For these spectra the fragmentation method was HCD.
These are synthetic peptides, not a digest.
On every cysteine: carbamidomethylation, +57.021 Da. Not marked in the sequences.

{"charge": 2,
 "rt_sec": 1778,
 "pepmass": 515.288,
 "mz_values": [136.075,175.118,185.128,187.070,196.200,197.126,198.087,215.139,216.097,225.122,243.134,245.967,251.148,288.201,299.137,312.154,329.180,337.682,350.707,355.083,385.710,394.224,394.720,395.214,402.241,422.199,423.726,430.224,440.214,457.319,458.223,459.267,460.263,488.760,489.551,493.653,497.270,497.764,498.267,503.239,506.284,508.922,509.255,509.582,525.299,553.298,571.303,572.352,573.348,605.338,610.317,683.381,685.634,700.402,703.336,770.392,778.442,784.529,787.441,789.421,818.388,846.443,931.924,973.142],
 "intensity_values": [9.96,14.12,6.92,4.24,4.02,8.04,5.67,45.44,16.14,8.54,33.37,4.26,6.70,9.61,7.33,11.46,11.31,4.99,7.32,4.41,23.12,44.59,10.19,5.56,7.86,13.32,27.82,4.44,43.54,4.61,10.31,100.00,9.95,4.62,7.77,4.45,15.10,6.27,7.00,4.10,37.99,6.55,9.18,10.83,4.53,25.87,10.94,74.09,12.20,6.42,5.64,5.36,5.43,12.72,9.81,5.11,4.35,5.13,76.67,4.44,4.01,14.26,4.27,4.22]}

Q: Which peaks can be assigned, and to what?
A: y1 (175.118) | SQ-H2O internal (198.087) | a2 (215.139) | SQ internal (216.097) | b2-H2O (225.122) | b2 (243.134) | y2 (288.201) | b3-H2O (312.154) | ISQ internal (329.180) | y6 2+ (350.707) | y7-NH3 2+ (385.710) | y7 2+ (394.224) | y3 (402.241) | b4-H2O (440.214) | b4 (458.223) | y4 (459.267) | p-H2O 2+ (506.284) | b5-H2O (553.298) | b5 (571.303) | y5 (572.352) | b6-H2O (610.317) | y6-NH3 (683.381) | y6 (700.402) | y7 (787.441)

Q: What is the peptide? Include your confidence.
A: {"EISQLGNIR": "99%"}